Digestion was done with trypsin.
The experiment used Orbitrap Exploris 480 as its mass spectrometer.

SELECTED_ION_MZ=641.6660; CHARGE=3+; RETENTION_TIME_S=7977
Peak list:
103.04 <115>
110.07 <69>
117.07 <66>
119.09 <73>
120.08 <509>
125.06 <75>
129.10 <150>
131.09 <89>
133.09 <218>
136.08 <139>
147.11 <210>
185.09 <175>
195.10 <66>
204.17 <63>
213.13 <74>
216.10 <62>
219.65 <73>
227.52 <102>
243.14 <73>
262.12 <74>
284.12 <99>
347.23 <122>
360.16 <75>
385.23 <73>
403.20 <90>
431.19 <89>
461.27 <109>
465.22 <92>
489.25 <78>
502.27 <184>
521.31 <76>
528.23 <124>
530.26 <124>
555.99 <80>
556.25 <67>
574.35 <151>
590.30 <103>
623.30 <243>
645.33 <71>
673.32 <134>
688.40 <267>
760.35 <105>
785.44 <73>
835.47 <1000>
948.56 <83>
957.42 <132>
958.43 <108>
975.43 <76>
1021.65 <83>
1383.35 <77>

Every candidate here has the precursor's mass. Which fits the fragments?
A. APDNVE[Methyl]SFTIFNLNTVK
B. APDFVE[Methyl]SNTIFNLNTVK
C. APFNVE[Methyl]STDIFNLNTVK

APDFVE[Methyl]SNTIFNLNTVK, option B. Ion matches (b and y): 9 for A, 13 for B and 8 for C.

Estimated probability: 90%
Peak identities: y7 at 835.47 | immonium F at 120.08 | y6 at 688.40 | y1 at 147.11 | a5 at 502.27 | y5 at 574.35 | y1-H2O at 129.10 | b6 at 673.32 | b9-H2O at 957.42 | b5 at 530.26 | y3 at 347.23 | y4 at 461.27 | b9-NH3 at 958.43 | b7 at 760.35 | b3 at 284.12 | a4 at 403.20 | b4 at 431.19 | y8 at 948.56 | b9 at 975.43 | int. PDF at 360.16 | int. FN at 262.12 | int. VE[Methyl] at 243.14 | int. NT at 216.10